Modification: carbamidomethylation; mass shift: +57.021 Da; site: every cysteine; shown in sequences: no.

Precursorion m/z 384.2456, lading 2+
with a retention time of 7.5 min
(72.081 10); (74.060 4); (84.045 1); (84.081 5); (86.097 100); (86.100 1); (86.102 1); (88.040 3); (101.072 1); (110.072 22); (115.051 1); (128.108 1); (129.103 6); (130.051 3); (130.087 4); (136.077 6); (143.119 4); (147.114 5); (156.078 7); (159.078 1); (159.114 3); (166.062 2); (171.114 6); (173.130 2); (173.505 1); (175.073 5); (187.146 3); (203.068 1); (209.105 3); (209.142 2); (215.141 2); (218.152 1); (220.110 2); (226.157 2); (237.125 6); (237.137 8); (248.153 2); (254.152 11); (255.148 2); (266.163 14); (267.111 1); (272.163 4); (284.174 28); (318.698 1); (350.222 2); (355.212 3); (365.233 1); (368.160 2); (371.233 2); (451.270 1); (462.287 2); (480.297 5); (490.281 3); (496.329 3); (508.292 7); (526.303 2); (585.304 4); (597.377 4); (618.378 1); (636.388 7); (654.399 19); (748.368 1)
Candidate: IGTIVHK [near certain, 98%]
Monoisotopic mass: 766.4701 Da
Error: +8.5 ppm
Intensity explained: 76%
Organism: Saccharomyces cerevisiae
Order not fixed by the main ion series: I4-V5
Ions assigned: 72.081 = immonium V, 74.060 = immonium T, 84.081 = immonium K-NH3, 86.097 = immonium L/I, 110.072 = immonium H, 129.103 = y(1)-H2O, 130.087 = y(1)-NH3, 143.119 = a(2), 147.114 = y(1), 159.078 = internal-GT, 171.114 = b(2), 187.146 = internal-TI-CO, 209.142 = internal-VH-CO, 215.141 = internal-TI, 237.137 = internal-VH, 254.152 = b(3)-H2O, 266.163 = y(2)-H2O, 272.163 = b(3), 284.174 = y(2), 318.698 = y(6)-H2O++, 350.222 = internal-IVH, 365.233 = y(3)-H2O, 371.233 = internal-GTIV, 451.270 = internal-TIVH, 496.329 = y(4), 597.377 = y(5), 636.388 = y(6)-H2O, 654.399 = y(6)

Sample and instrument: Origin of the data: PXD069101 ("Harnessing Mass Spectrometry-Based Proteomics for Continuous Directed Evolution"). Sampled organism(s): Saccharomyces cerevisiae. The sample: method: nano C18 LC, Orbitrap Fusion DDA, label-free. The peptides come from proteins digested with trypsin. The fragmentation method was HCD.